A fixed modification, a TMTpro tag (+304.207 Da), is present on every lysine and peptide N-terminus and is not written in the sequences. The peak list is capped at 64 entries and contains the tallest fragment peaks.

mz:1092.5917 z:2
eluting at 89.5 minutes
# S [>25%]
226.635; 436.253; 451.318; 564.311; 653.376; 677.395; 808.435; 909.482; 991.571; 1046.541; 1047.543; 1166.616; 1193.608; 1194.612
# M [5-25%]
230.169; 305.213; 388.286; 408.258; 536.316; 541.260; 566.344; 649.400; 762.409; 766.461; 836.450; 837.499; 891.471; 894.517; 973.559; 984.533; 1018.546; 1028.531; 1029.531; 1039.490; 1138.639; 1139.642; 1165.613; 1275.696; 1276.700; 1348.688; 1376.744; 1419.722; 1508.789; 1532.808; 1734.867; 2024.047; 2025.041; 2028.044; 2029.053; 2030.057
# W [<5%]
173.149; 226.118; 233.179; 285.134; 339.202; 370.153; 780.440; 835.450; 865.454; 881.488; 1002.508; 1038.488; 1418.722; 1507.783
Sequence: MQIMTHFPGAISDK (99%)
Protein: D-beta-hydroxybutyrate dehydrogenase, mitochondrial (Bdh1, Q80XN0) | Location: 326-339 | Protein's organism: Mus musculus | Precursor neutral mass: 2183.169 Da | Residues the ladder does not order: none
Matched peaks: 451.318 [y1]; 566.344 [y2]; 653.376 [y3]; 766.461 [y4]; 837.499 [y5]; 894.517 [y6]; 991.571 [y7]; 1138.639 [y8]; 1275.696 [y9]; 1376.744 [y10]; 1507.783 [y11]; 436.253 [b1]; 564.311 [b2]; 677.395 [b3]; 808.435 [b4]; 909.482 [b5]; 1046.541 [b6]; 1193.608 [b7]; 1418.722 [b10]; 973.559 [y7-H2O]; 891.471 [b5-H2O]; 1028.531 [b6-H2O]; 408.258 [a1]; 536.316 [a2]; 649.400 [a3]; 780.440 [a4]; 881.488 [a5]; 1018.546 [a6]; 1165.613 [a7]; 226.118 [internal PGA]; 285.134 [internal HF]; 339.202 [internal PGAI]; 370.153 [internal MTH]; 541.260 [internal PGAISD]; 305.213 [whole tag]; 1029.531 [b6-H2O iso1]; 1047.543 [b6 iso1]; 1139.642 [y8 iso1]; 1166.616 [a7 iso1]; 1194.612 [b7 iso1]; 1508.789 [y11 iso1]

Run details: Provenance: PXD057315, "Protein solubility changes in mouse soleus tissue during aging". The sample was sourced from Mus musculus. Enzyme used for proteolysis: trypsin. For these measurements the instrument was Orbitrap Exploris 480 and fragmentation was done by HCD.